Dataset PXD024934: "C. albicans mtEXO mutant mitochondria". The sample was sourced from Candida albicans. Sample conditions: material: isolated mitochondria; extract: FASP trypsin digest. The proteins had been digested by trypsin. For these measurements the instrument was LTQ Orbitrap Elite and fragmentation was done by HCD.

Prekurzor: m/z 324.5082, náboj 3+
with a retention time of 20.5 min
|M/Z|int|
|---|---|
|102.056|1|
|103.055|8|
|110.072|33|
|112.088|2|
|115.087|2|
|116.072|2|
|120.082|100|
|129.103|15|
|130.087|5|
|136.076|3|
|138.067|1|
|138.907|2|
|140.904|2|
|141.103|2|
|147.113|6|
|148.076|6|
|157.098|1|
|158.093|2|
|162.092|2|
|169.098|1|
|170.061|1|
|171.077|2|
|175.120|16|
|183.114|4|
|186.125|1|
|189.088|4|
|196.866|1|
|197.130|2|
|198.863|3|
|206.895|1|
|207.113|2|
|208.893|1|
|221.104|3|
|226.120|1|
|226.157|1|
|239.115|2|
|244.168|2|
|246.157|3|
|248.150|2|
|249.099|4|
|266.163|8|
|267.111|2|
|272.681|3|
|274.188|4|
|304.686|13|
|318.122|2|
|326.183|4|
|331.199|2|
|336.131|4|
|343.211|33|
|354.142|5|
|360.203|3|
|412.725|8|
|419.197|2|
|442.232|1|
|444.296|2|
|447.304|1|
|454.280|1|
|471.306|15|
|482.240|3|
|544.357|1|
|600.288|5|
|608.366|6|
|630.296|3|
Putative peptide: FSEHKPAR - 0.99
Elemental formula: C43H66N14O12
Calculated mass: 970.4985 Da
Precursor error: +4.4 ppm
Explained intensity: 72%
Protein: Isoleucine biosynthesis protein (MMD1, A0A1D8PDX5)
Location: 121-128
Taxon: Candida albicans
Precursor neutral mass: 970.503 Da
Peptide ends: one end was not made by the enzyme
Residues whose order the peaks leave open: S2-E3
Peaks accounted for:
ion	m/z
imm. E	102.056
imm. H	110.072
imm. R-17	112.088
imm. F	120.082
int. PA-28	141.103
y1-17	158.093
int. PA	169.098
y1	175.120
a2	207.113
int. KP	226.157
int. EH-28	239.115
y2	246.157
int. EH-18	249.099
int. HK	266.163
int. EH	267.111
y5^2	304.686
y3-17	326.183
int. SEH-18	336.131
y3	343.211
int. SEH	354.142
y6-18^2	360.203
y7^2	412.725
y4-17	454.280
y4	471.306
int. SEHK	482.240
y5	608.366